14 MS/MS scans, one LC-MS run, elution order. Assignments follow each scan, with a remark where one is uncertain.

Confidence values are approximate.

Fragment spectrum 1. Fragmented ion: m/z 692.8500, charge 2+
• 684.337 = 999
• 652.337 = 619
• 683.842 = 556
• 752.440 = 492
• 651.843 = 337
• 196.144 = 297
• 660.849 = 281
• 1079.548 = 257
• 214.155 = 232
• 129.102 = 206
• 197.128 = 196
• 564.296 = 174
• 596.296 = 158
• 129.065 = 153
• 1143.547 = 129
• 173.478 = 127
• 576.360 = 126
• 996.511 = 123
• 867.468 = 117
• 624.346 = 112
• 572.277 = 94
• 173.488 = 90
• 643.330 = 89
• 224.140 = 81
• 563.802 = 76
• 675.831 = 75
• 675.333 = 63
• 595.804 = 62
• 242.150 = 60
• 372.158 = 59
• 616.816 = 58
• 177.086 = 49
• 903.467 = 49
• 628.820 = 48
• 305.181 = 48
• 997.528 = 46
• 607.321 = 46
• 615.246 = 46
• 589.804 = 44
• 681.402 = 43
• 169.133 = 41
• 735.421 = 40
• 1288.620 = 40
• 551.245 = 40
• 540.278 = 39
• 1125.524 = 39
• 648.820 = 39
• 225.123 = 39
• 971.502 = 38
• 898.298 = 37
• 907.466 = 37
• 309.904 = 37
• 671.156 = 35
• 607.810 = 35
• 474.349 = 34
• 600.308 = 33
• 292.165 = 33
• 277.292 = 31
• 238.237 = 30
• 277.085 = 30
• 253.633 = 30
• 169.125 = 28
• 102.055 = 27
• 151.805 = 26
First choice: QIM(ox)EDKRYKSA (confident, 99%)
Fragment assignments: precursor-NH3++ 684.337; precursor-H2O++ 683.842; y6 752.440; precursor-CH4SO++ 660.849; y9-CH4SO 1079.548; a2 214.155; b9-NH3++ 596.296; y9 1143.547; KRYK internal 576.360; y8 996.511; y7 867.468; y5 624.346; y9++ 572.277; b2-H2O 224.140; b9-H2O++ 595.804; b2 242.150; b3-NH3 372.158; y2 177.086; y10++ 628.820; y3 305.181; y5-NH3 607.321; b5-H2O 615.246; y6-NH3 735.421; y9-CH4SO++ 540.278; b2-NH3 225.123; YK internal 292.165; M(ox)E internal 277.085; immonium E 102.055

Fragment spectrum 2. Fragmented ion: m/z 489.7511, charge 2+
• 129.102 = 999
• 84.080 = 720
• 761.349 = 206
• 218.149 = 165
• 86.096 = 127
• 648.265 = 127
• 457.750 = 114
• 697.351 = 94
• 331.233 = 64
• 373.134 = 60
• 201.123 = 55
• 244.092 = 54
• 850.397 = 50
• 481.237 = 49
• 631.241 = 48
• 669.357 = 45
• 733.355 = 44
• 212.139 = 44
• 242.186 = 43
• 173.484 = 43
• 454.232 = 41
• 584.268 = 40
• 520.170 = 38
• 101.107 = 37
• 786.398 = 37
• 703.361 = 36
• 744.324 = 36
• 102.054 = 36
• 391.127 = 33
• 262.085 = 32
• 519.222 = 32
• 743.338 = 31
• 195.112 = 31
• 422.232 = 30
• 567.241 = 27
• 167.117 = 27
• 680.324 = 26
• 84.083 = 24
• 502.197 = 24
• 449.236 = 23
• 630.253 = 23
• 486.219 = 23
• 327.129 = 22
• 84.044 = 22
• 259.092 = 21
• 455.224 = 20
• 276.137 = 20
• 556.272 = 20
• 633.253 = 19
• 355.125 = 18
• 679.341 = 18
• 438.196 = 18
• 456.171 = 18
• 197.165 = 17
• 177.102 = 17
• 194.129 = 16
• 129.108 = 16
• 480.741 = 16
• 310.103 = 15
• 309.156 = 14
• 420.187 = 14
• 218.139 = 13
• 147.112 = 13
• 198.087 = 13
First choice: KM(ox)NEEIKA (probable, 95%)
Fragment assignments: immonium K-NH3 84.080; b6 761.349; y2 218.149; immonium L/I 86.096; b5 648.265; precursor-CH4SO++ 457.750; b6-CH4SO 697.351; y3 331.233; NEE internal 373.134; y2-NH3 201.123; y7 850.397; precursor-NH3++ 481.237; b5-NH3 631.241; a6 733.355; b2-CH4SO 212.139; b5-CH4SO 584.268; M(ox)NEE internal 520.170; a1 101.107; y7-CH4SO 786.398; y6 703.361; b6-NH3 744.324; immonium E 102.054; M(ox)NE internal 391.127; b4 519.222; b6-H2O 743.338; b4-NH3 502.197; b5-H2O 630.253; NEEI internal 486.219; immonium E-H2O 84.044; b4-CH4SO 455.224; b2 276.137; NEE-H2O internal 355.125; precursor-H2O++ 480.741

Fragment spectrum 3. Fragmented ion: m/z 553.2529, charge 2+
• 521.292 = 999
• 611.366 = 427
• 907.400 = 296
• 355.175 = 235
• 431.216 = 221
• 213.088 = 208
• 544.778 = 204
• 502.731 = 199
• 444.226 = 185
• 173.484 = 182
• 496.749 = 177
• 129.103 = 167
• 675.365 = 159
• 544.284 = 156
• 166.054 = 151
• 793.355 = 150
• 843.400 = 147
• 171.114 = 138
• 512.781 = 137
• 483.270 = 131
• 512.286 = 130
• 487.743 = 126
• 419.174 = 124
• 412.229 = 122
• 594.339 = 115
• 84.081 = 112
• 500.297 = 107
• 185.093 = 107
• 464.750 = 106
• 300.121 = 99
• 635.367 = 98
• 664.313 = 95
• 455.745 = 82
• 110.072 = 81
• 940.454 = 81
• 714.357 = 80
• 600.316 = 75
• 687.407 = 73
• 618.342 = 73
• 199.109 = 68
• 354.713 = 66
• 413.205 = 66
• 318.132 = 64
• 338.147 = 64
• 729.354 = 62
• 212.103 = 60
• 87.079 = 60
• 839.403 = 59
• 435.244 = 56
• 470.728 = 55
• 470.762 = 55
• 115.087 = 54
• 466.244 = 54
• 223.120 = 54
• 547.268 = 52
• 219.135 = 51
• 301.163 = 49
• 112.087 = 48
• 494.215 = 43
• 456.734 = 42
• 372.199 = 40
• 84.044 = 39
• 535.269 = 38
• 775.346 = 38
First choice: TPNEERNVM(ox) (probable, 95%)
Fragment assignments: y7 907.400; y8++ 502.731; y1 166.054; y6 793.355; y7-CH4SO 843.400; a2 171.114; y5 664.313; b8 940.454; y5-CH4SO 600.316; b2 199.109; y6-CH4SO 729.354; b8++ 470.728; immonium R-NH3 112.087; y8-NH3++ 494.215; immonium E-H2O 84.044; y4 535.269; y6-H2O 775.346

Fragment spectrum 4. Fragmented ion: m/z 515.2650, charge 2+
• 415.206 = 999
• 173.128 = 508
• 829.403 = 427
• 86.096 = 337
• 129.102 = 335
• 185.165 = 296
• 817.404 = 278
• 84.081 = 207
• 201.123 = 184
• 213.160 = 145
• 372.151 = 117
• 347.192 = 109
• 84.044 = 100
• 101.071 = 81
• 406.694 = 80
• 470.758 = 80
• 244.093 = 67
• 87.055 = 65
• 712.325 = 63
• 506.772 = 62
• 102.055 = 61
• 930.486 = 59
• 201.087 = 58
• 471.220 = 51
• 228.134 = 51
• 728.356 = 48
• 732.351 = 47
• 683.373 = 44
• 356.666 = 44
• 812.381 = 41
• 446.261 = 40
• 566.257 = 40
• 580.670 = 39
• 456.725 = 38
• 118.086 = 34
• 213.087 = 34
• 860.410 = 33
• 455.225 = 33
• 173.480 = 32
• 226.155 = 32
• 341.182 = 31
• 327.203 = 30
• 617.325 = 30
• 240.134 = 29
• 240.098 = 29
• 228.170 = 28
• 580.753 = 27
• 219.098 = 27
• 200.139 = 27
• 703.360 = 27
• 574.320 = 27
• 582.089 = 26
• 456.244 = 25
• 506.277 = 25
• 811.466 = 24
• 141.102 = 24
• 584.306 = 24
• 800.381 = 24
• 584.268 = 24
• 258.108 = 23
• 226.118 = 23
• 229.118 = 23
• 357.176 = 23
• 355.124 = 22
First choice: SLPDKNEQV (probable, 85%)
Fragment assignments: y7++ 415.206; a2 173.128; y7 829.403; immonium L/I 86.096; immonium K-NH3 84.081; b2 201.123; NEQ internal 372.151; immonium E-H2O 84.044; immonium Q 101.071; y7-NH3++ 406.694; NE internal 244.093; immonium N 87.055; PDKNEQ internal 712.325; immonium E 102.055; y4-H2O 471.220; y2-H2O 228.134; y6 732.351; y7-NH3 812.381; b8++ 456.725; y1 118.086; PD internal 213.087; PDKN internal 455.225; PDK internal 341.182; y5 617.325; EQ-H2O internal 240.098; PDKNE internal 584.268; EQ internal 258.108; y2-NH3 229.118; y3-H2O 357.176

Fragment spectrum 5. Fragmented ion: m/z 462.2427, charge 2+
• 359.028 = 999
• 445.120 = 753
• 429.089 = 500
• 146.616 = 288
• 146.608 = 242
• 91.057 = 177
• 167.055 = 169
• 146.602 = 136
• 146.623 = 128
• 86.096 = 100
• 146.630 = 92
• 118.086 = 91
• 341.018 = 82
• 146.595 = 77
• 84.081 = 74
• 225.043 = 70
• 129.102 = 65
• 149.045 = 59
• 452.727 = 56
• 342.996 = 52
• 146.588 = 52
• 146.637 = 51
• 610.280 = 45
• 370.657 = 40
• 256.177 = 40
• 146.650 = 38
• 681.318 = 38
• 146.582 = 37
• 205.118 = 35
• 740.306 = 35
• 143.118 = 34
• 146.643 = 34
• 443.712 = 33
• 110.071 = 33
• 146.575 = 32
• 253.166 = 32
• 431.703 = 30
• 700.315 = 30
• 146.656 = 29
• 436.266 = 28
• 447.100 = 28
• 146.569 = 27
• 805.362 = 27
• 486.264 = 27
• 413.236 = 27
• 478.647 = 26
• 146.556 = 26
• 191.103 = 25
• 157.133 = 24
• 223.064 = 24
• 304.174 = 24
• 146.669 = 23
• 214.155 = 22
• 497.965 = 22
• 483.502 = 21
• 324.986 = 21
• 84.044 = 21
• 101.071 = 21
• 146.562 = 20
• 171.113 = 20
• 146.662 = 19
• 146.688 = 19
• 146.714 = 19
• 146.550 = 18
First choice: no confident match

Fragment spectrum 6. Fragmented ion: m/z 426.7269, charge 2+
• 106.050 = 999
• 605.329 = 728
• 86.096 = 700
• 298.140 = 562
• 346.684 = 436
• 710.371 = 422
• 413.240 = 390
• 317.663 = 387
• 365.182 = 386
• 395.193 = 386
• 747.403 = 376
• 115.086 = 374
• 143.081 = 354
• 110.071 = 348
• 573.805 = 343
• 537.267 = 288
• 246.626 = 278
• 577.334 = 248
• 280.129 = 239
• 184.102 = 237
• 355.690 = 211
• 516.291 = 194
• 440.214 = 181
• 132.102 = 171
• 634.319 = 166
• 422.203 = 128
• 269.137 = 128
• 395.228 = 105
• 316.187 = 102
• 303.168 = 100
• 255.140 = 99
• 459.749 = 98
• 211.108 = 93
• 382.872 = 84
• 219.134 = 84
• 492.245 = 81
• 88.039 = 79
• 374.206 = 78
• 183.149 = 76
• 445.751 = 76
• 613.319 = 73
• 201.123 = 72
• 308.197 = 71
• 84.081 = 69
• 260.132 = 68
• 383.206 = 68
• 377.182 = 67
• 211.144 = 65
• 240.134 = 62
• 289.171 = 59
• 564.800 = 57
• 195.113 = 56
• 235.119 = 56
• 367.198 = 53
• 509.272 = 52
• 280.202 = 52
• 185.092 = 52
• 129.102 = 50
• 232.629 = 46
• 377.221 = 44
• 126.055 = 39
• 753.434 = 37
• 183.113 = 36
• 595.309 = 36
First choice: SPPASPPLS (likely, 80%) or PSPSAPPSL (unlikely, 5%)
The fragments do not clearly separate these candidates.
Fragment assignments for the leading candidate: y1 106.050; immonium L/I 86.096; y4 413.240; b8 747.403; b6 537.267; b5 440.214; b7 634.319; b5-H2O 422.203; y4-H2O 395.228; y3 316.187; y2 219.134; y1-H2O 88.039; y2-H2O 201.123; PPL internal 308.197; a6 509.272; b2 185.092

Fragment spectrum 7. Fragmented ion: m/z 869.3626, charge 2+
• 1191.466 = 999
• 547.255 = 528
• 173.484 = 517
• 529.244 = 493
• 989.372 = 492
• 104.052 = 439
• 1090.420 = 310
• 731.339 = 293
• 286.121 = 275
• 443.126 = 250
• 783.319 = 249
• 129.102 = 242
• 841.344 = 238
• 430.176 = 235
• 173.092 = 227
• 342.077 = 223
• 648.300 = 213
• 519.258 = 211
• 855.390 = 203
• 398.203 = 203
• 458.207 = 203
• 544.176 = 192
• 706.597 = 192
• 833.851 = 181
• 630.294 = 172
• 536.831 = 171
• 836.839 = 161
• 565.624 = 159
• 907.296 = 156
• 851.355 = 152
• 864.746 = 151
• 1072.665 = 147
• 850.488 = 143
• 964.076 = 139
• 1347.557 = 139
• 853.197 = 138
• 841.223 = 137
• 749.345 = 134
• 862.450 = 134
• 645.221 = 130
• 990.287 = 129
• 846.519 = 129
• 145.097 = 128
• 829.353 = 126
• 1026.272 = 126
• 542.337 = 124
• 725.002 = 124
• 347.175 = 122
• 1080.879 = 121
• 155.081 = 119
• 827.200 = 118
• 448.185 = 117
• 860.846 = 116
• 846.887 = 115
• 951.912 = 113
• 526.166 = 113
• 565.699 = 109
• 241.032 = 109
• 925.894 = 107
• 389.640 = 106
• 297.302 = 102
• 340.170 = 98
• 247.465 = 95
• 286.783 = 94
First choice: no reliable match

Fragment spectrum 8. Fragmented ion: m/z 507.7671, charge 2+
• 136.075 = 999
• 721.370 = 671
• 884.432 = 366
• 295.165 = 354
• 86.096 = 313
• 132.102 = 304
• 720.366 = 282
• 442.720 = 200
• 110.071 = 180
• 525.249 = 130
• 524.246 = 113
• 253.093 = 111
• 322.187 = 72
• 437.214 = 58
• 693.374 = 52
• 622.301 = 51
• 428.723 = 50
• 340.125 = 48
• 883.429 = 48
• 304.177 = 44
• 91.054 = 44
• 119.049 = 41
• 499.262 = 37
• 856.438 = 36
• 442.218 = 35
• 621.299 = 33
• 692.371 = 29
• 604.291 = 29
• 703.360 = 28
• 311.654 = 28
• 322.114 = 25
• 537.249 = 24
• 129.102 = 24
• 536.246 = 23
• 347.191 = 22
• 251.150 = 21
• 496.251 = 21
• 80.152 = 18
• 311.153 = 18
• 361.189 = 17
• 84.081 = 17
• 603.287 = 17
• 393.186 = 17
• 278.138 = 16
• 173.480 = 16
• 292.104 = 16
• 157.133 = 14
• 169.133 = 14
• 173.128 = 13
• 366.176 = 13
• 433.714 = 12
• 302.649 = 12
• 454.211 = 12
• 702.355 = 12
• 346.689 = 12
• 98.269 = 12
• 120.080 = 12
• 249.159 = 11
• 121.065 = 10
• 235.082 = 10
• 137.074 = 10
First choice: HLGPSDIYL (unlikely, 30%) or IHPADSVYL (unlikely, 30%)
The fragments do not clearly separate these candidates.
Fragment assignments for the leading candidate: immonium Y 136.075; y2 295.165; immonium L/I 86.096; y1 132.102; b7 720.366; immonium H 110.071; b8 883.429; b8++ 442.218; a7 692.371; b2 251.150; b7-H2O 702.355

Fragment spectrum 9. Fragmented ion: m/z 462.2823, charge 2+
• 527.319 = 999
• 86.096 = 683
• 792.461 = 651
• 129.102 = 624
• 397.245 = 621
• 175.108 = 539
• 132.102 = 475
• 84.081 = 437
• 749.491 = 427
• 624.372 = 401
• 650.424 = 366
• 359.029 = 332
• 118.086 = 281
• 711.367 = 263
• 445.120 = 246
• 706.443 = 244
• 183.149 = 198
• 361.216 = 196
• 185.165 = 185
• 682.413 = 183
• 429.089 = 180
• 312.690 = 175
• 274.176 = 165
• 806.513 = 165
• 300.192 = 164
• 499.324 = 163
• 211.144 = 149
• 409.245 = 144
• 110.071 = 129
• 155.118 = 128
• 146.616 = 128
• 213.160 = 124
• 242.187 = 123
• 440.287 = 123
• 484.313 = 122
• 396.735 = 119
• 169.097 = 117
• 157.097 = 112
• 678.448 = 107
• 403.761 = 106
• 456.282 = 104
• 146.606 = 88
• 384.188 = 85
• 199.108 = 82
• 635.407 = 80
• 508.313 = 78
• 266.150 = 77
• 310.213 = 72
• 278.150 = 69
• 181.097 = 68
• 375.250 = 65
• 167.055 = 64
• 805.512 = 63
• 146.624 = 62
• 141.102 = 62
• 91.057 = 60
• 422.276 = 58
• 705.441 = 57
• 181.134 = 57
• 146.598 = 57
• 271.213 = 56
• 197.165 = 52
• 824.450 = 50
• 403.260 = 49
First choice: KVDLAPPAL (probable, 85%)
Fragment assignments: b5 527.319; immonium L/I 86.096; b8 792.461; y4 397.245; y1 132.102; immonium K-NH3 84.081; b6 624.372; b7++ 361.216; b6++ 312.690; y3 300.192; a5 499.324; b2-NH3 211.144; b8++ 396.735; b4 456.282; APP internal 266.150
Probably mixed in: KIPTPIVGV, 2+, precursor 462.30. Ions: y1 118.086; y2 175.108; b2 242.187; y3 274.176; b4 440.287; y5 484.313; b6 650.424; y7 682.413; b7 749.491; b8 806.513

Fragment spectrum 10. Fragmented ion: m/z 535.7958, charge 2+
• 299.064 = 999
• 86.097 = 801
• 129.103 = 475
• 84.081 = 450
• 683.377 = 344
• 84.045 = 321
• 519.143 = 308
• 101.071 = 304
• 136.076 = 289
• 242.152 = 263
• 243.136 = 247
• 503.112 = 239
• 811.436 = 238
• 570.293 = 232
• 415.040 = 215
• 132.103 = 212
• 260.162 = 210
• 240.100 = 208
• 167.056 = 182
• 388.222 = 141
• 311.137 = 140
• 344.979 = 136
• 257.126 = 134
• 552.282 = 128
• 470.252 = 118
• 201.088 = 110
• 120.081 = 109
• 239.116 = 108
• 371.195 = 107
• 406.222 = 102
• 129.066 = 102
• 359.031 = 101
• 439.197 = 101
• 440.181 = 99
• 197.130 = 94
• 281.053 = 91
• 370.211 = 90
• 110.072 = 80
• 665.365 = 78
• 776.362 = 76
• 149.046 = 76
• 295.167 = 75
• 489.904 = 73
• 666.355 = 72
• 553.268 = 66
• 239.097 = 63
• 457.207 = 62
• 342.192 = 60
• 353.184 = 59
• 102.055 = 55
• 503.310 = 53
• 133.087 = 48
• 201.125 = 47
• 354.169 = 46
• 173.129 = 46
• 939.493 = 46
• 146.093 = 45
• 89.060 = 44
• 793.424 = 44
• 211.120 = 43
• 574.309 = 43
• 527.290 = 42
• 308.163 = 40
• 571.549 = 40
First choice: QQAELIQQL (confident, 99%)
Fragment assignments: immonium L/I 86.097; b6 683.377; immonium E-H2O 84.045; a1 101.071; y2-H2O 242.152; y2-NH3 243.136; b7 811.436; b5 570.293; y1 132.103; y2 260.162; b2-NH3 240.100; y3 388.222; b3-NH3 311.137; b2 257.126; b5-H2O 552.282; AE internal 201.088; b2-H2O 239.116; y3-NH3 371.195; b4-H2O 439.197; b4-NH3 440.181; y3-H2O 370.211; b6-H2O 665.365; b6-NH3 666.355; b5-NH3 553.268; b4 457.207; immonium E 102.055; b8 939.493; b7-H2O 793.424; precursor-NH3++ 527.290

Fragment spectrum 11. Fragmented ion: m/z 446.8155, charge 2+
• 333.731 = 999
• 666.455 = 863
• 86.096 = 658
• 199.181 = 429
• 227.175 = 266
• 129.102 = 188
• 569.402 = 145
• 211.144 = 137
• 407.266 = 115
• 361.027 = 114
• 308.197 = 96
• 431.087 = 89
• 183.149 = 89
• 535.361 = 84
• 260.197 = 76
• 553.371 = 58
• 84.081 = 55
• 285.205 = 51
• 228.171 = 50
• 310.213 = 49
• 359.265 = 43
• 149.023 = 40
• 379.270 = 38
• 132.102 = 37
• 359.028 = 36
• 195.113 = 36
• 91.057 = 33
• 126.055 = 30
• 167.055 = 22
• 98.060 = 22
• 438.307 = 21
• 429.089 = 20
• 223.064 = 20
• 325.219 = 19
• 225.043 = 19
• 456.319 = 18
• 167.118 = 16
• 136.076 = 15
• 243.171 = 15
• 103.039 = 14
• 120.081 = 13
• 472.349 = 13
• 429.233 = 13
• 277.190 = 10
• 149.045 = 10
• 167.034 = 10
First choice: LLPPIVKL (probable, 95%)
Fragment assignments: y6++ 333.731; y6 666.455; immonium L/I 86.096; a2 199.181; b2 227.175; y5 569.402; LP internal 211.144; PPIV internal 407.266; LPP internal 308.197; LP-CO internal 183.149; PPIVK internal 535.361; y2 260.197; immonium K-NH3 84.081; y5++ 285.205; VK internal 228.171; PIV internal 310.213; y3 359.265; y1 132.102; PP internal 195.113; PIVK internal 438.307; y6-NH3++ 325.219; PP-CO internal 167.118; y2-NH3 243.171; y4 472.349

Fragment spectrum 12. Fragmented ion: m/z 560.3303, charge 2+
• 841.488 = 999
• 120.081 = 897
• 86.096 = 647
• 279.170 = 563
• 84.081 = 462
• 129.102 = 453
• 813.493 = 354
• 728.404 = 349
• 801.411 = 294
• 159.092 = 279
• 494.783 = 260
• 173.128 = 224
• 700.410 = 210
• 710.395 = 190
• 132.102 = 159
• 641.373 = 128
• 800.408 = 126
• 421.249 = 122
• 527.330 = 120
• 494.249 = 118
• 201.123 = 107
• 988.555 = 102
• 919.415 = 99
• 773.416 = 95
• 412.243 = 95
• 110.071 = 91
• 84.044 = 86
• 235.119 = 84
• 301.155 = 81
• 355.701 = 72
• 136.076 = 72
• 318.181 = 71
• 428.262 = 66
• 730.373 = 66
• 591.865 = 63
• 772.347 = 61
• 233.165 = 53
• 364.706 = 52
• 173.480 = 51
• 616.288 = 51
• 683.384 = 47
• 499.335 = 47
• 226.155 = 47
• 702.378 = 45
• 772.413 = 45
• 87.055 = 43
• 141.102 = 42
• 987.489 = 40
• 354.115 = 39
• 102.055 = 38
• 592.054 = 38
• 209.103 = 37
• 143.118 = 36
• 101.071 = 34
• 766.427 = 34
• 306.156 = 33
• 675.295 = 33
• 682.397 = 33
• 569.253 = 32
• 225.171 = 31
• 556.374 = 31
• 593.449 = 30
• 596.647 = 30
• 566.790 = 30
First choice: RLSAVNSIFL (probable, 95%)
Fragment assignments: b8 841.488; immonium F 120.081; immonium L/I 86.096; y2 279.170; a8 813.493; b7 728.404; b9++ 494.783; LS-CO internal 173.128; a7 700.410; b7-H2O 710.395; y1 132.102; b6 641.373; b8++ 421.249; b5 527.330; LS internal 201.123; b9 988.555; b8-H2O++ 412.243; b7-H2O++ 355.701; b4 428.262; b7++ 364.706; a5 499.335; immonium N 87.055

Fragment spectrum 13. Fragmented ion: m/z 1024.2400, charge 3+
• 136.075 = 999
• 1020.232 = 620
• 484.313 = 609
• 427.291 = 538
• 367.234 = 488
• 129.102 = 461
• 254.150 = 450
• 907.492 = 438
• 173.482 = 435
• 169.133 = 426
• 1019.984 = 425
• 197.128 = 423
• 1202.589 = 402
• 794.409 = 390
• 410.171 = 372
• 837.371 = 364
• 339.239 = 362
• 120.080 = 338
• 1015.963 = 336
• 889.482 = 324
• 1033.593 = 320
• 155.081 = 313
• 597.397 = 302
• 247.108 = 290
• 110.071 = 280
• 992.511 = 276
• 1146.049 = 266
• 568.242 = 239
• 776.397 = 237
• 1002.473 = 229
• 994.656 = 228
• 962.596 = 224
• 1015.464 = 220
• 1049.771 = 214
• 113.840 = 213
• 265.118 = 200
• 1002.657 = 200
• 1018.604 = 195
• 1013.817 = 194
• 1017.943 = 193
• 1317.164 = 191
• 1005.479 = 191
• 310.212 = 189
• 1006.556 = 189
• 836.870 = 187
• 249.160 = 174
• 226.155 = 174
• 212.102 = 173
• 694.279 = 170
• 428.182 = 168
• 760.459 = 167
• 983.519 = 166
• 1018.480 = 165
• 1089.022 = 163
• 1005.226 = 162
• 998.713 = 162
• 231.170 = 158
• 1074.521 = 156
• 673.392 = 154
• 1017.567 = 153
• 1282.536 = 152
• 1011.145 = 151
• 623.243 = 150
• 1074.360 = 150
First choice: unknown

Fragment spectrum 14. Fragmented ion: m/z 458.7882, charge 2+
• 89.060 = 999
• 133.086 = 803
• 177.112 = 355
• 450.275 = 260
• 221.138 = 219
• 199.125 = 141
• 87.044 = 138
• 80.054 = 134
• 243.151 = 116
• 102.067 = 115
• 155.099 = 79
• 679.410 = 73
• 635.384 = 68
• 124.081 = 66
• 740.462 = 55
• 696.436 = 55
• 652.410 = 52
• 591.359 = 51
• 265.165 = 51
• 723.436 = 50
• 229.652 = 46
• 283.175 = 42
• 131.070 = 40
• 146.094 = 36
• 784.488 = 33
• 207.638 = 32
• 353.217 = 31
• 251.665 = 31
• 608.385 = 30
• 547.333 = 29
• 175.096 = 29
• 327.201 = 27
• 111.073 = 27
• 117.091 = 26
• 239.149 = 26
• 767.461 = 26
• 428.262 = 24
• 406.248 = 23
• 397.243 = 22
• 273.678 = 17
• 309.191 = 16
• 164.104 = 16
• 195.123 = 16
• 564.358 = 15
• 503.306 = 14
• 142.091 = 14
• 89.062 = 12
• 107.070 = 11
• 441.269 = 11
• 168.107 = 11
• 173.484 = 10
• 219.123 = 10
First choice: unassigned

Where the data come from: Sample species: Homo sapiens. Experimental condition: run type: fraction series; strain: SK-N-MC expressing HLA-A*02:01; material: cells; health: Ewing sarcoma; treatment: interferon gamma; dose: 100 IU/mL; time: 24 h; extract: HLA class I peptides (bb7.2 immunoprecipitation); fraction: 10. Sample preparation did not include digestion with a protease. MS instrument: Orbitrap Fusion | fragmentation: HCD.